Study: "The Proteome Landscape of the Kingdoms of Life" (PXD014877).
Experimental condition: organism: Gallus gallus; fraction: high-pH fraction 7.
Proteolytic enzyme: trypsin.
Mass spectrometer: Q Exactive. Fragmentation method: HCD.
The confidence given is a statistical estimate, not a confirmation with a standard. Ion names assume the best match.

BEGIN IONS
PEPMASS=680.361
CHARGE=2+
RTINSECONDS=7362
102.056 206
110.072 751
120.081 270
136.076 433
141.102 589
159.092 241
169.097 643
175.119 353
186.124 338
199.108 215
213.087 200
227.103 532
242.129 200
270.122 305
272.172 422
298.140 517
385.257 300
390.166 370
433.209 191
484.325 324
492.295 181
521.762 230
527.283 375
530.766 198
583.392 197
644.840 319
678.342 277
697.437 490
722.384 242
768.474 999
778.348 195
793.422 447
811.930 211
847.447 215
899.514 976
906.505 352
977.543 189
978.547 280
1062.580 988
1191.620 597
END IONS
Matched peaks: 102.056 Imm-E, 136.076 Imm-Y, 141.102 a(2), 169.097 b(2), 175.119 y(1), 199.108 internal-PE-CO, 227.103 internal-PE, 272.172 y(2), 298.140 b(3), 385.257 y(3), 390.166 internal-PEY, 484.325 y(4), 583.392 y(5), 644.840 y(11)(2+), 697.437 y(6), 768.474 y(7), 899.514 y(8), 1062.580 y(9), 1191.620 y(10)
Proposed peptides:
1) APEYMANVVLPR, probability 99%
PTMs: none
Elemental formula: C61H98N16O17S
Explained intensity: 62%
Cleavages seen: 11 of 11
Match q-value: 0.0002
Order not fixed by the main ion series: none